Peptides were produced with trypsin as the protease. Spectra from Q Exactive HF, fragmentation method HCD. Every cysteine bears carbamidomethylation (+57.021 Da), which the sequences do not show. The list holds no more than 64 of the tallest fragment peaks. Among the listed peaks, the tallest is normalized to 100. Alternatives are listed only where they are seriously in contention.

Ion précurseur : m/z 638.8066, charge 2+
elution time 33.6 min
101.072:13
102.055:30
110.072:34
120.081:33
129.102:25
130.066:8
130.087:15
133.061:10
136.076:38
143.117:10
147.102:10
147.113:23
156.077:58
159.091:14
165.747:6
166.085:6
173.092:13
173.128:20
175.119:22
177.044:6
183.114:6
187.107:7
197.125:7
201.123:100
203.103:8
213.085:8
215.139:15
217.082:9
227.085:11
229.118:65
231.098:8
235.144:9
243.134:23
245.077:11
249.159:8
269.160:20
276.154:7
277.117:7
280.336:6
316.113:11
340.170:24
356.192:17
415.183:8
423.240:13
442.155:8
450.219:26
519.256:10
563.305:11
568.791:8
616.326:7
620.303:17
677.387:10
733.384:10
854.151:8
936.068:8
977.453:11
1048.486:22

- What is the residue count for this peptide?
  11 amino acid residues.

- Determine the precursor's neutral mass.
  (m/z − 1.00728) × 2 = 1275.599 Da.

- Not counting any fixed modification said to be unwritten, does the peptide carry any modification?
  No reportable modification.

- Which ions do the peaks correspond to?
  201.12 [a2] | 229.12 [b2] | 156.08 [y1] | 136.08 [Y immonium] | 110.07 [H immonium] | 102.06 [E immonium] | 243.13 [EL internal] | 1048.49 [y9] | 269.16 [y2] | 356.19 [y3] | 620.30 [y5] | 215.14 [LT internal] | 977.45 [y8] | 245.08 [DE internal] | 316.11 [EAD internal] | 519.26 [y4] | 733.38 [y6] | 217.08 [DE-CO internal] | 415.18 [b4]

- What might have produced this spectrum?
  1) VEADELTYSLH (0.99)